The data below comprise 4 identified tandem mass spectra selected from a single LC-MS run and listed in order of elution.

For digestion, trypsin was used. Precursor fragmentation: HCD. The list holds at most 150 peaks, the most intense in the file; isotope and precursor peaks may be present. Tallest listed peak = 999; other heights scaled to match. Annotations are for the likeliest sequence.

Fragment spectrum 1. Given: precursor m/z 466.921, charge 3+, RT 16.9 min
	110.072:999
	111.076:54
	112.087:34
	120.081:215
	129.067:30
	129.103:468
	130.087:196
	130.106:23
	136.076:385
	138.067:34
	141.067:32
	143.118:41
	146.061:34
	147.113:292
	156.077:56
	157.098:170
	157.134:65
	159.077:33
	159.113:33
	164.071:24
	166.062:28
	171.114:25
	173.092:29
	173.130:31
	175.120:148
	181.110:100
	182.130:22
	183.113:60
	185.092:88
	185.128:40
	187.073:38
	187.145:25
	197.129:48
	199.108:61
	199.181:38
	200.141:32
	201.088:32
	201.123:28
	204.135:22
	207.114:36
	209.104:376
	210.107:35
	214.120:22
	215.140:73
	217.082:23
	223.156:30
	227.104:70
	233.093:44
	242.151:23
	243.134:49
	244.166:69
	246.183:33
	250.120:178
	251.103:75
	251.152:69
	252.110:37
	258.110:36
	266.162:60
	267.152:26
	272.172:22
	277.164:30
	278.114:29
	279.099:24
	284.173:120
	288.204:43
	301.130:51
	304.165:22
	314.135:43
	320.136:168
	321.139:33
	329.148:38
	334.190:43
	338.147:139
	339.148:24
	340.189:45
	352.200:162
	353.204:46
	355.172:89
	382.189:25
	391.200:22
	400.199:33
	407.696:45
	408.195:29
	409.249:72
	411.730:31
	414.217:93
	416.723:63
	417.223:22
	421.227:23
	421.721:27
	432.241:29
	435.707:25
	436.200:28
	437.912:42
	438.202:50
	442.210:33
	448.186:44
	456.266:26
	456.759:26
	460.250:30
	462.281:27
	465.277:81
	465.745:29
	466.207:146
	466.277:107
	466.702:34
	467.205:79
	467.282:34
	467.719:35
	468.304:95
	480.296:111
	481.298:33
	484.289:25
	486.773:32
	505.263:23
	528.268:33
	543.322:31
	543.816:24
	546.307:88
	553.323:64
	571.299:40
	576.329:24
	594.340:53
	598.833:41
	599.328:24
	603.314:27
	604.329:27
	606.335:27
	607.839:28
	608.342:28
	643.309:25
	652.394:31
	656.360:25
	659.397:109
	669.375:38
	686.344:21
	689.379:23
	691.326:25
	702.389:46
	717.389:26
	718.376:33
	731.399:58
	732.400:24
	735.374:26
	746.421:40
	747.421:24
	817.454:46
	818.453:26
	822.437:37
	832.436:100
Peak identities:
110.072,imm H
129.103,y1-18
147.113,y1
130.087,y1-17
157.098,a2
284.173,y2
480.296,y4
185.092,b2
266.162,y2-18
731.399,y6
111.076,imm H+i
594.340,y5
340.189,internal PEL
314.135,b3
334.190,internal PVH
437.912,y11^3
598.833,y10-18^2
481.298,y4+i
486.773,y8^2
543.322,y9^2
608.342,y10^2+i
607.839,y10^2
462.281,y4-18
421.721,y7-17^2
656.360,y11^2
732.400,y6+i
130.106,y1-18+i
Peptide matches: {"SPELLQHNPVHK": "99%"}
PTMs: none
Elemental formula: C62H99N19O18
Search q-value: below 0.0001
Residues whose order the peaks leave open: L5-Q6, P9-V10

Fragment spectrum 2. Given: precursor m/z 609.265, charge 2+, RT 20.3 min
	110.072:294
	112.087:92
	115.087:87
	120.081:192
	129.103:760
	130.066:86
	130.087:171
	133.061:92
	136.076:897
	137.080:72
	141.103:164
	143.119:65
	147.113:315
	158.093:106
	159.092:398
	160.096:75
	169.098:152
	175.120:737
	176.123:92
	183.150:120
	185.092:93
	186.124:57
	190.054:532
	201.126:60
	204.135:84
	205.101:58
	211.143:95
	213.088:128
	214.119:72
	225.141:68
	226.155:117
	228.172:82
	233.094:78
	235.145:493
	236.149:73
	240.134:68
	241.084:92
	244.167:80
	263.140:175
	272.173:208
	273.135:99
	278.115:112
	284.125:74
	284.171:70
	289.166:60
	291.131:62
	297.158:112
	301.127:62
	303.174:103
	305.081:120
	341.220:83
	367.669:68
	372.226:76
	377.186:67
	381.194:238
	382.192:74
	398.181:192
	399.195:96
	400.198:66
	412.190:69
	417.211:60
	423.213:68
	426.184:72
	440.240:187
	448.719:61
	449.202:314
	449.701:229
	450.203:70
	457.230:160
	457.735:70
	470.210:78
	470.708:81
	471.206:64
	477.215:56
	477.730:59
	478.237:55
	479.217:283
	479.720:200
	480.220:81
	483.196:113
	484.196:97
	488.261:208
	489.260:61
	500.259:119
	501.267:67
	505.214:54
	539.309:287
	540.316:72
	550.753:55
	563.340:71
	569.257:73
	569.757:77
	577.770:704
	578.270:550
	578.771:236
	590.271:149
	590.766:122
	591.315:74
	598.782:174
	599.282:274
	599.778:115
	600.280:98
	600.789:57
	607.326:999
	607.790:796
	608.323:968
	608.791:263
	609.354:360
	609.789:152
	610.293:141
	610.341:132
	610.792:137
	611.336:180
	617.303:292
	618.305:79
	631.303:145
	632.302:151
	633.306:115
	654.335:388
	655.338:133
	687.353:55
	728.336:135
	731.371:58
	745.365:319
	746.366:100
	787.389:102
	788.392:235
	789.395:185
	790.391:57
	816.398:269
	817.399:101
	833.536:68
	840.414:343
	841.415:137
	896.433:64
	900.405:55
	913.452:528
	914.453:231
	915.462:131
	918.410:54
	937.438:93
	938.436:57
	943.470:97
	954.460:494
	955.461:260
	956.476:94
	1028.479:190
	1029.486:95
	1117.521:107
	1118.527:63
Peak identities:
175.120,y1
190.054,b1
913.452,y8
745.365,y6
617.303,y5
816.398,y7
914.453,y8+i
488.261,y4
1028.479,y9
457.230,y8^2
728.336,y6-17
915.462,y8+2i
305.081,b2
297.158,internal PAQ
158.093,y1-17
817.399,y7+i
746.366,y6+i
1029.486,y9+i
176.123,y1+i
112.087,imm R-17
241.084,b2-64
618.305,y5+i
284.125,internal DPA
457.735,y8^2+i
896.433,y8-17
489.260,y4+i
448.719,y8-17^2
289.166,y2
Peptide matches: {"[+42.0106]-M[+15.9949]DPAQEAQNR": "99%"}
PTMs: acetylation on the N-terminus and oxidation on M1
Elemental formula: C47H76N16O20S
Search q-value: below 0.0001
Residues whose order the peaks leave open: A7-Q8

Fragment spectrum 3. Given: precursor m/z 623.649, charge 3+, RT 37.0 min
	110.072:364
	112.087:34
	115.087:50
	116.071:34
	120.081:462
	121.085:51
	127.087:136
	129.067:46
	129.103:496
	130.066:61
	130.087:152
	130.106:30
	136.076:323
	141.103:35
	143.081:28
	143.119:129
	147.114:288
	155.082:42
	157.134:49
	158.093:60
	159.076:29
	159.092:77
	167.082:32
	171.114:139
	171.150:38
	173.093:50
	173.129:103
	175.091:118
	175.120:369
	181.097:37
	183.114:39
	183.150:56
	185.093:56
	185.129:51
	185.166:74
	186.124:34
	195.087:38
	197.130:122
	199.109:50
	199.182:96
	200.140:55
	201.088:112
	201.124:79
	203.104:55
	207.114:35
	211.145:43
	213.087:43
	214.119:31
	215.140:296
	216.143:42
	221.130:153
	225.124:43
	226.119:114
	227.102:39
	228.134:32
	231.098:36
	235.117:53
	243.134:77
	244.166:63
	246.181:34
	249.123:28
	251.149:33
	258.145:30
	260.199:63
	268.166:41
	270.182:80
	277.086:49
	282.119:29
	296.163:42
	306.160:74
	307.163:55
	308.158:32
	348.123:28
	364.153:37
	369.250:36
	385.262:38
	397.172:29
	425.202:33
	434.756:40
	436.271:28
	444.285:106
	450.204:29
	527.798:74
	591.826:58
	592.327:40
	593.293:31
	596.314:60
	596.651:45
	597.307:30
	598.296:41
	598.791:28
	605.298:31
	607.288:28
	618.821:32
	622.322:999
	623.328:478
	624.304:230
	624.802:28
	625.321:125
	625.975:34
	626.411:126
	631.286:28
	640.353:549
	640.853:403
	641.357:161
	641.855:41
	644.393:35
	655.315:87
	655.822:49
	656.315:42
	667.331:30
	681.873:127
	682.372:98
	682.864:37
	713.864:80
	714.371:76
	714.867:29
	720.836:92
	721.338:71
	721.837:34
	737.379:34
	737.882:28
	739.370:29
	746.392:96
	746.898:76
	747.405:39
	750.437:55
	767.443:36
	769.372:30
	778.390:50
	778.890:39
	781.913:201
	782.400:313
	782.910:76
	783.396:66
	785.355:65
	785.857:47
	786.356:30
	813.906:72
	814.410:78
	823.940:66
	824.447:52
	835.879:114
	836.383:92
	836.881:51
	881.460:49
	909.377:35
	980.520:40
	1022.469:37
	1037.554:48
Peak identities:
640.353,y10^2
640.853,y10^2+i
175.120,y1
215.140,a2
781.913,y13-64^2
641.357,y10^2+2i
681.873,y11-64^2
682.372,y11-64^2+i
746.392,y12-64^2
713.864,y11^2
814.410,y13^2+i
243.134,b2
159.092,imm W
746.898,y12-64^2+i
714.371,y11^2+i
527.798,y8^2
813.906,y13^2
158.093,y1-17
591.826,y9^2
750.437,y6-17
778.390,y12^2
1037.554,y8-17
225.124,b2-18
216.143,a2+i
296.163,b3-18
641.855,y10^2+3i
592.327,y9^2+i
434.756,y7^2
747.405,y12-64^2+2i
778.890,y12^2+i
385.262,y3
767.443,y6
112.087,imm R-17
425.202,b4-18
769.372,y12-18^2
714.867,y11^2+2i
348.123,internal AEM[+15.9949]
Peptide matches: {"ELAEM[+15.9949]PQWTPERPLR": "99%"}
PTMs: oxidation on M5
Elemental formula: C82H129N23O25S
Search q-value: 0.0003
Residues whose order the peaks leave open: E1-L2, P10-R12, P13-L14

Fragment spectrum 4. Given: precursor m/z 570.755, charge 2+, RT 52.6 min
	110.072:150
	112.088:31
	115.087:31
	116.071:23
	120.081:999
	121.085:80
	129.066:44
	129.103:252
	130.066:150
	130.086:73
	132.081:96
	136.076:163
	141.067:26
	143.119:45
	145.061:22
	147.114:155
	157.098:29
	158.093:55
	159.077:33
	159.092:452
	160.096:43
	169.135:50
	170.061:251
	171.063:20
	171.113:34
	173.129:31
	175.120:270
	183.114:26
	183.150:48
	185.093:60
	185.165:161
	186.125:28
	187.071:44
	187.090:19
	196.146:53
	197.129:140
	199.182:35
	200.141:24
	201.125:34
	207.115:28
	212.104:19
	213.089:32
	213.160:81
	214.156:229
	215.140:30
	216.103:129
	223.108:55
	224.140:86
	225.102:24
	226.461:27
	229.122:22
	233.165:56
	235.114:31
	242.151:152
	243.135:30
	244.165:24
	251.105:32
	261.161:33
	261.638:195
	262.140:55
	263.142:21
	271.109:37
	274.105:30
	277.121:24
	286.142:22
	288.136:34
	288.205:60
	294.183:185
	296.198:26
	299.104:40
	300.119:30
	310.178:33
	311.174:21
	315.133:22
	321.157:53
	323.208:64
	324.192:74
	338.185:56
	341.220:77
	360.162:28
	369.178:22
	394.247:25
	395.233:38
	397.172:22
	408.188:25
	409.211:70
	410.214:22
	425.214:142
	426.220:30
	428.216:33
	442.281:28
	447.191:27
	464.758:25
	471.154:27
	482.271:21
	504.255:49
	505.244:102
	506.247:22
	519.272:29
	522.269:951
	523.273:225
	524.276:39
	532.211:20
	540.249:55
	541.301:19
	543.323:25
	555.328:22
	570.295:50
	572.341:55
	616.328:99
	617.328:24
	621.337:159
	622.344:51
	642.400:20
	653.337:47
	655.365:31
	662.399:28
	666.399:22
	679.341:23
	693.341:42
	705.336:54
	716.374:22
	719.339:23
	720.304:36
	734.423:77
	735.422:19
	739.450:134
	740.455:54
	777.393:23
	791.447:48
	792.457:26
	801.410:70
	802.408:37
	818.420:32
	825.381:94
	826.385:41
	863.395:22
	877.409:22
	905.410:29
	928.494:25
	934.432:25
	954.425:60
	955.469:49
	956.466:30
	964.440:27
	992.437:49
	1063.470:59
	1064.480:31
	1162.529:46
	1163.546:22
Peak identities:
120.081,imm F
159.092,imm W
129.103,y1-18
294.183,y2
147.114,y1
825.381,y7
121.085,imm F+i
130.086,y1-17
409.211,y3
954.425,y8
540.249,y4
653.337,y5
160.096,imm W+i
826.385,y7+i
288.136,a2
360.162,internal DIM
286.142,internal GDI
410.214,y3+i
Peptide matches: {"WEGDIMDFK": "99%"}
PTMs: none
Elemental formula: C52H73N11O16S
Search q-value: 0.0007
Residues whose order the peaks leave open: G3-D4